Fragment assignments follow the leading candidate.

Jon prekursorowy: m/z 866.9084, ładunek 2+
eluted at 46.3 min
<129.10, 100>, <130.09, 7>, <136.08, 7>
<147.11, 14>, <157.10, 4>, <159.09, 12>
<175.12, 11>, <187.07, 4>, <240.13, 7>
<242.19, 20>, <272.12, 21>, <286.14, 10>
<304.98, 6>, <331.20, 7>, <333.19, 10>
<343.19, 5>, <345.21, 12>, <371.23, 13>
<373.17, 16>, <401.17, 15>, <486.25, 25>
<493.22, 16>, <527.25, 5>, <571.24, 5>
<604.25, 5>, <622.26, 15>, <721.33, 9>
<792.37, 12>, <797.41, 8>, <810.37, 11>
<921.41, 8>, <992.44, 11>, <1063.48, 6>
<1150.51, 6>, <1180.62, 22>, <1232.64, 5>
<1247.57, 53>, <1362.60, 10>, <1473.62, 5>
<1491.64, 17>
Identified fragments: 129.10 = y1-H2O, 130.09 = y1-NH3, 147.11 = y1, 159.09 = imm(W), 242.19 = b2, 272.12 = AAE internal, 333.19 = y2, 371.23 = b3, 373.17 = KED internal, 486.25 = b4, 493.22 = y3, 527.25 = PSAAEA internal, 604.25 = y4-H2O, 622.26 = y4, 721.33 = y5, 792.37 = y6, 810.37 = y14++, 921.41 = y7, 992.44 = y8, 1063.48 = y9, 1150.51 = y10, 1247.57 = y11, 1362.60 = y12, 1473.62 = y13-H2O, 1491.64 = y13
Top candidate: IKEDPSAAEAVEC(+57.02)WK (0.99)
PTMs: carbamidomethylation on C13
Monoisotopic mass: 1731.8138 Da
Error: -6.7 ppm
Explained intensity: 77%
Bond coverage: 14 of 14
From protein: Testicular spindle-associated protein SHCBP1L (Shcbp1l, Q3TTP0)
Stretches of unproven order: none

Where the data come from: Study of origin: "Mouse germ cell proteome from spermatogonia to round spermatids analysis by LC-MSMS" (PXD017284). Sample species: Mus musculus. The sample: material: male germ cells; time: round spermatids; fraction: fraction 1. The proteins had been digested by trypsin. Setup: Q Exactive HF, HCD.